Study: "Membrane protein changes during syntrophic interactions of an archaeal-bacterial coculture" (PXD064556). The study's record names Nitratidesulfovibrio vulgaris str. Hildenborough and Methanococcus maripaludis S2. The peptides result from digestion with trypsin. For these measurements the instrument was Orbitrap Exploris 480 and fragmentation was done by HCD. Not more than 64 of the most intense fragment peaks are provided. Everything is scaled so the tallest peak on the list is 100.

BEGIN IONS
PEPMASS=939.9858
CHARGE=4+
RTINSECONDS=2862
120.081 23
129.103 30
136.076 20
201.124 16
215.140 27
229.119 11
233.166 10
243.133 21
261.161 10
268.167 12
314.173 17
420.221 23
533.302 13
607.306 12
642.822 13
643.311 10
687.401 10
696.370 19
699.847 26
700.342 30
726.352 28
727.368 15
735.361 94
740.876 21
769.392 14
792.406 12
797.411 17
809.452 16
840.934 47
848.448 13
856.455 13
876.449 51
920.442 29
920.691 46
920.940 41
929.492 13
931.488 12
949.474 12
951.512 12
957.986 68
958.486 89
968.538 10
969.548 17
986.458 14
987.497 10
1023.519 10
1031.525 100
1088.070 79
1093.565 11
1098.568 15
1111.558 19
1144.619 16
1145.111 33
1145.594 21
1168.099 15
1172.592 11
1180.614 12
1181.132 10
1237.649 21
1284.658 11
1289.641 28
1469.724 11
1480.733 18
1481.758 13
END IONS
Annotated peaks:
* 120.08 = Imm-F
* 136.08 = Imm-Y
* 201.12 = int SI
* 215.14 = a(2)
* 233.17 = int LF-CO
* 243.13 = b(2)
* 261.16 = int LF
* 314.17 = b(3)
* 420.22 = y(4)
* 533.30 = y(5)
* 607.31 = b(11) 2+
* 642.82 = b(12) 2+
* 696.37 = y(6)
* 699.85 = b(13) 2+
* 726.35 = b(14)-H2O 2+
* 735.36 = b(14) 2+
* 740.88 = y(13) 2+
* 797.41 = y(14) 2+
* 809.45 = y(7)
* 840.93 = y(15) 2+
* 848.45 = b(16) 2+
* 856.46 = b(8)
* 876.45 = y(16) 2+
* 949.47 = y(17)-NH3 2+
* 951.51 = b(9)-H2O
* 957.99 = y(17) 2+
* 958.49 = y(17) 2+ isotope
* 1031.53 = y(18) 2+
* 1088.07 = y(19) 2+
* 1098.57 = b(10)
* 1144.62 = y(20) 2+
* 1145.11 = y(20) 2+ isotope
* 1237.65 = y(11)
* 1469.72 = b(14)
* 1480.73 = y(13)
Likeliest peptide: ELAVDEKAIEDANAILFYASINEENGKLYITGSR - firm
Mods: none | Calculated monoisotopic mass: 3755.8894 Da | Precursor error: +6.6 ppm | Cleavages seen: 20 of 33 | From protein: Phosphoribosylamine--glycine ligase (purD, Q6M079) | Location: 358-391